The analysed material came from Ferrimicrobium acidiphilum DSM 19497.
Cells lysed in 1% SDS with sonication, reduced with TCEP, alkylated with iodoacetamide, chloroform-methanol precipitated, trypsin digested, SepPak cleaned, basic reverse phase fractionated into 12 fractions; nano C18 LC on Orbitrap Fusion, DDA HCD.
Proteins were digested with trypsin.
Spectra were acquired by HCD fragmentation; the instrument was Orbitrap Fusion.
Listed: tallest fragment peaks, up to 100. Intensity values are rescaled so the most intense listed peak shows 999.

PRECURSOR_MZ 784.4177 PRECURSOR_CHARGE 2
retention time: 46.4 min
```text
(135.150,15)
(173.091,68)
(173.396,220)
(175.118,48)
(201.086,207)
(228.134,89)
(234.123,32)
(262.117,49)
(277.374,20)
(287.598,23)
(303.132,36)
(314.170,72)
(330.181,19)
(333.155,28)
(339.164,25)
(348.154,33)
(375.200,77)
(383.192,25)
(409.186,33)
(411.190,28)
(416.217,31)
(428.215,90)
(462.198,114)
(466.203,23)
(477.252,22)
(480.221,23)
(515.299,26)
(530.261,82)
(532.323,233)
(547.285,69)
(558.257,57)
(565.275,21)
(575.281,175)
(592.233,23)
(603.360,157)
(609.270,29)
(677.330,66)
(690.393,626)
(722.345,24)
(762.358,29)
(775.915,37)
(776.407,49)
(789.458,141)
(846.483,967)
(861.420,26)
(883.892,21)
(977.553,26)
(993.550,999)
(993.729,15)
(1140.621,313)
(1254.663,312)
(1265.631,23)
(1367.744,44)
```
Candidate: AEINFFGVSAPFLR 99%
Matched intensity: 82%
Cleavages seen: 10 of 13
From protein: Acetyl-coenzyme A synthetase (acsA3, A0A0D8FSF9)
Location: 349-362
Protein's organism: Ferrimicrobium acidiphilum
Measured neutral mass: 1566.821 Da
Order not shown by the fragments: A1-E2, P11-L13
Ions assigned: 173.091 a_2+, 175.118 y_1+, 201.086 b_2+, 228.134 IN internal, 234.123 NF-CO internal, 262.117 NF internal, 314.170 b_3+, 375.200 INF internal, 409.186 NFF internal, 411.190 b_4-NH3+, 428.215 b_4+, 515.299 y_4-NH3+, 532.323 y_4+, 547.285 a_5+, 558.257 b_5-NH3+, 575.281 b_5+, 603.360 y_5+, 690.393 y_6+, 722.345 b_6+, 789.458 y_7+, 846.483 y_8+, 861.420 b_8-NH3+, 993.550 y_9+, 1140.621 y_10+, 1254.663 y_11+, 1367.744 y_12+